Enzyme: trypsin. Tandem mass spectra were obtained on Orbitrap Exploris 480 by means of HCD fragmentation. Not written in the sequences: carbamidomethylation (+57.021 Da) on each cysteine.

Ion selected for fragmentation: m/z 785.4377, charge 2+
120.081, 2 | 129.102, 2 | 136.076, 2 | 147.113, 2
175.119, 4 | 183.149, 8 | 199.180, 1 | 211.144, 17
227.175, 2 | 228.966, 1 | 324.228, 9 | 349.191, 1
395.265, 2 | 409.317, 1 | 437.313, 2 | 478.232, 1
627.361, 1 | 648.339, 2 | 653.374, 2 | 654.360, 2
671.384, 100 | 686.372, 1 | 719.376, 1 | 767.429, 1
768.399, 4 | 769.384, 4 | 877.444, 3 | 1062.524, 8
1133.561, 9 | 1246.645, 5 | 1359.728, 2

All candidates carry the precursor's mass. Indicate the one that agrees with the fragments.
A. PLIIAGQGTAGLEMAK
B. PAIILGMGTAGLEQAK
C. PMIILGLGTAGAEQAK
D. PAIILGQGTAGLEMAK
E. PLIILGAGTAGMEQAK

A, namely PLIIAGQGTAGLEMAK. In terms of matched b and y ions, the counts are 13 for A, 3 for B, 2 for C, 8 for D and 7 for E.

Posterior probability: 0.99
Ions assigned:
147.113 → y1 +K
349.191 → y3 +MA
478.232 → y4 +E
648.339 → y6 +GL
719.376 → y7 +A
877.444 → y9 +GT
1062.524 → y11 +GQ
1133.561 → y12 +A
1246.645 → y13 +I
1359.728 → y14 +I
211.144 → b2 +PL
324.228 → b3 +I
437.313 → b4 +I
129.102 → y1-H2O
183.149 → a2
409.317 → a4